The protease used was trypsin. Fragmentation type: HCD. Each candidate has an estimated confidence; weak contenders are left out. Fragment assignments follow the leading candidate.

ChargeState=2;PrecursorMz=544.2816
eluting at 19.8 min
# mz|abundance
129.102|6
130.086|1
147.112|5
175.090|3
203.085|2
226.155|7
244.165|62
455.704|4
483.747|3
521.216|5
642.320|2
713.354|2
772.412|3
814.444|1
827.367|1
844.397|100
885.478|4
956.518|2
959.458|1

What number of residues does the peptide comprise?
Residues: 10.

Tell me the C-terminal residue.
It is lysine (K).

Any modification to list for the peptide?
No reportable modification.

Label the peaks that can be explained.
{"147.112": "y1+", "244.165": "y2+", "814.444": "y7+", "885.478": "y8+", "956.518": "y9+", "203.085": "b2+", "844.397": "b8+", "129.102": "y1-H2O+", "130.086": "y1-NH3+", "226.155": "y2-H2O+", "827.367": "b8-NH3+", "175.090": "a2+"}

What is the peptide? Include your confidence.
MAAGIREDPK
Estimated confidence: 99%
Alternative assignments: -